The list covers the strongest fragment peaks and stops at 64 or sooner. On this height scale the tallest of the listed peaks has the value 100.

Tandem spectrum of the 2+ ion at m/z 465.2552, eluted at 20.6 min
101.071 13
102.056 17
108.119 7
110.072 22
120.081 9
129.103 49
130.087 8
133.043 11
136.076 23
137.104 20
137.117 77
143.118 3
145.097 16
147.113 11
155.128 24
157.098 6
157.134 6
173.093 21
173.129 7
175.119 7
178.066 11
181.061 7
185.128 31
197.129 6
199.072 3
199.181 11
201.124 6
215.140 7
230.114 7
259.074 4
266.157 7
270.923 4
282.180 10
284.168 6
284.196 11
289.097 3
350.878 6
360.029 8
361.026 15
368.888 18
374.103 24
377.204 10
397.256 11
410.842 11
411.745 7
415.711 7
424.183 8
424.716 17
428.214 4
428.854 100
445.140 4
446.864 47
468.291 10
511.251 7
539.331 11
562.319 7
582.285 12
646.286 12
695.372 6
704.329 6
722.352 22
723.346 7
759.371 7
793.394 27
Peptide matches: {"K[+8.0142]AC[+57.0215]TYIR[+10.0083]": "75%"}
Annotated peaks:
ion	m/z
C(cam) immonium	133.04
Y immonium	136.08
y_1	185.13
y_4	562.32
y_5-18	704.33
y_5	722.35
y_6	793.39

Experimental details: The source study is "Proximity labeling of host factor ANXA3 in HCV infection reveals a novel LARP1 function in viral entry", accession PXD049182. The sample: organism: Homo sapiens; hepatitis C virus; strain: Huh7.5; material: cell lysate streptavidin pull-down; extract: biotinylated proteins, streptavidin enrichment, in-gel trypsin digest. Proteolytic enzyme: trypsin. Instrument: Q Exactive, HCD.